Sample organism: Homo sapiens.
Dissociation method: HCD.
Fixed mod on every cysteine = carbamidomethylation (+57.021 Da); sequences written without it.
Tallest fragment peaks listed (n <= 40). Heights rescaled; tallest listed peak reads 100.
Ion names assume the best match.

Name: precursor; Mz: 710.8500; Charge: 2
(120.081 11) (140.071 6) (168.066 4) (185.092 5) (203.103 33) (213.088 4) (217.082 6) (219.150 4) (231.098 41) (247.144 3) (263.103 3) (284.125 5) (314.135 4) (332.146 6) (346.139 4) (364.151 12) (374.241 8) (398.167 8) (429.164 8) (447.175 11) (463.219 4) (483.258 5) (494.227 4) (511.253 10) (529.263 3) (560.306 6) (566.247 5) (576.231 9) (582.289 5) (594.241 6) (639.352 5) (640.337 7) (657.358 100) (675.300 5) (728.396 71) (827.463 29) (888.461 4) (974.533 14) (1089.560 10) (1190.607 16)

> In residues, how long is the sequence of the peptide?
It has 13 residues.

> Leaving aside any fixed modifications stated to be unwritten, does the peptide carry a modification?
Nope.

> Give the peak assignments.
{"374.241": "y3 +NLK", "560.306": "y5 +GE", "657.358": "y6 +P", "728.396": "y7 +A", "827.463": "y8 +V", "974.533": "y9 +F", "1089.560": "y10 +D", "1190.607": "y11 +T", "231.098": "b2 +TE", "332.146": "b3 +T", "447.175": "b4 +D", "594.241": "b5 +F", "639.352": "y6-H2O", "640.337": "y6-NH3", "213.088": "b2-H2O", "314.135": "b3-H2O", "429.164": "b4-H2O", "576.231": "b5-H2O", "675.300": "b6-H2O", "203.103": "a2", "566.247": "a5", "217.082": "TD internal", "219.150": "FV-CO internal", "247.144": "FV internal", "263.103": "DF internal", "284.125": "PGE internal", "346.139": "TDF-H2O internal", "364.151": "TDF internal", "398.167": "PGEN internal", "463.219": "TDFV internal", "511.253": "PGENL internal", "120.081": "imm(F)"}

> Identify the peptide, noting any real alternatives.
TETDFVAPGENLK - secure

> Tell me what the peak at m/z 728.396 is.
Ion y7 is the peak at m/z 728.396: the last 7 residues (APGENLK), charge 1+.

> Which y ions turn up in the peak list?
y3, y5, y6, y7, y8, y9, y10 and y11.